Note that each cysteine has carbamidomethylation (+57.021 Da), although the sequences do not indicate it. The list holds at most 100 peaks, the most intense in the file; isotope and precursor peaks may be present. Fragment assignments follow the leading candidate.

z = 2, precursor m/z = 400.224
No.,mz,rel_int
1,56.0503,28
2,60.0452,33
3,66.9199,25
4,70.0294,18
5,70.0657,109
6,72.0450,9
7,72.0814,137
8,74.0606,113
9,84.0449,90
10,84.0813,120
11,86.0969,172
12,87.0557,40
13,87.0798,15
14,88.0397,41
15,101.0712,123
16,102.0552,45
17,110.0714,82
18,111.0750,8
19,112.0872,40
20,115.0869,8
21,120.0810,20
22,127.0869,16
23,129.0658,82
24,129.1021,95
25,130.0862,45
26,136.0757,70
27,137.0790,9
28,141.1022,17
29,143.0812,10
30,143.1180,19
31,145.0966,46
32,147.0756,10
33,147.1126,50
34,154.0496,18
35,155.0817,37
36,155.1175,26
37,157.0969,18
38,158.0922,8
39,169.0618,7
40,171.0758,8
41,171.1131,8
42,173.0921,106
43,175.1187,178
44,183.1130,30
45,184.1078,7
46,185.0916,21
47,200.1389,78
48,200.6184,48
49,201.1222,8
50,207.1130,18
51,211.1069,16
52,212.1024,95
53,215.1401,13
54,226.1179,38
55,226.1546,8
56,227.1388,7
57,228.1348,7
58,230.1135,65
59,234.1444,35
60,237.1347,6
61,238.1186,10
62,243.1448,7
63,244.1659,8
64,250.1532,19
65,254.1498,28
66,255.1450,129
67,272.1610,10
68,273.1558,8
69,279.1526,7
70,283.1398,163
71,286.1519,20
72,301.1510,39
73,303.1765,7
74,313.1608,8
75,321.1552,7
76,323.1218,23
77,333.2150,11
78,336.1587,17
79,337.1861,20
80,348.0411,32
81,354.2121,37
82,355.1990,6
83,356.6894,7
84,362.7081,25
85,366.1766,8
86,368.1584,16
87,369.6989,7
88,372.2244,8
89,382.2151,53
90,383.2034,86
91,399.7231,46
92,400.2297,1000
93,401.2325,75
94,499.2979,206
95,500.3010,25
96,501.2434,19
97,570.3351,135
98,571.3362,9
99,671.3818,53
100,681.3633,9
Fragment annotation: 175.1187: y1+ +R; 303.1765: y2+ +Q; 499.2979: y4+ +VP; 250.1532: y4++; 570.3351: y5+ +A; 671.3818: y6+ +T; 129.0658: b2+ +GA; 230.1135: b3+ +T; 301.1510: b4+ +A; 158.0922: y1-NH3+; 286.1519: y2-NH3+; 383.2034: y3-NH3+; 362.7081: y7-H2O++; 212.1024: b3-H2O+; 283.1398: b4-H2O+; 101.0712: a2+; 273.1558: a4+; 143.1180: internal-AV-CO; 145.0966: internal-AT-CO; 155.0817: internal-AT-H2O; 171.1131: internal-AV; 173.0921: internal-AT; 226.1179: internal-PQ; 254.1498: internal-TAV-H2O; 272.1610: internal-TAV; 70.0657: Imm-P; 72.0814: Imm-V; 74.0606: Imm-T; 84.0449: Imm-Q-NH3; 112.0872: Imm-R-NH3; 500.3010: y4+ isotope; 571.3362: y5+ isotope
Candidates:
1) GATAVPQR [95%]
Mods: none
Formula: C33H58N12O11
Explained intensity: 42%
Protein match: WW domain-binding protein 11 (Wbp11, Q923D5)
Residues: 591-598
Species: Mus musculus
Observed mass: 798.433 Da
Residues the ladder does not order: G1-A2, V5-P6

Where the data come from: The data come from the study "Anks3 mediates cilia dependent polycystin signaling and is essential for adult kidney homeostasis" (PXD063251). The biological material was derived from Mus musculus. The peptides result from digestion with trypsin. Spectrometer: Q Exactive Plus.